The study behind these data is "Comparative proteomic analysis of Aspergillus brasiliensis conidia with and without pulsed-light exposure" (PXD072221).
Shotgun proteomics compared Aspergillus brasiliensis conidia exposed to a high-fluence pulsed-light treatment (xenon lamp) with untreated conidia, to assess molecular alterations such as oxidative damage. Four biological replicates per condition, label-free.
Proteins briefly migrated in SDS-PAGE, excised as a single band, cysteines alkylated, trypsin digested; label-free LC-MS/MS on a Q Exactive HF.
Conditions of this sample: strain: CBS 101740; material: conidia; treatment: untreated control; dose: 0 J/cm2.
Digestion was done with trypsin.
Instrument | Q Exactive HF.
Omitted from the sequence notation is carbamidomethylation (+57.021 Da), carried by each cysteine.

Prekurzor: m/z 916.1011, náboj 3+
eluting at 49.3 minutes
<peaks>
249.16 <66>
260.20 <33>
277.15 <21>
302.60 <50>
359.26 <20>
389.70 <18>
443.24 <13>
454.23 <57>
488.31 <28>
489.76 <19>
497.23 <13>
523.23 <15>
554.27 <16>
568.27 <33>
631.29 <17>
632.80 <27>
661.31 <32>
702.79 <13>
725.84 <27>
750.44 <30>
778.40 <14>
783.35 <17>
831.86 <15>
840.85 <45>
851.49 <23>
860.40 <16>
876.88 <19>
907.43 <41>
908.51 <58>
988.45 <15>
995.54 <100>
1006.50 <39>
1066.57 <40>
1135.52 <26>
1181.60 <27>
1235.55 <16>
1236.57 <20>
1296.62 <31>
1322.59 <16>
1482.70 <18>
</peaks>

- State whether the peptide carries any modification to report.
  No reportable modification.

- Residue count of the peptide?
  Length: 25 residues.

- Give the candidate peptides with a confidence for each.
  YIGHVAHEVEEGEDDASGTYVEVLK [99%]

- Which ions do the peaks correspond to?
  a2	249.16
y2	260.20
b2	277.15
y3	359.26
b7^2	389.70
b8^2	454.23
y4	488.31
y9-NH3^2	489.76
b10^2	568.27
b11^2	632.80
b12^2	661.31
b13^2	725.84
y6	750.44
b7	778.40
b14^2	783.35
b15-H2O^2	831.86
b15^2	840.85
y7	851.49
b8	907.43
y8	908.51
y9	995.54
b9	1006.50
y10	1066.57
y11	1181.60
y12	1296.62
y14	1482.70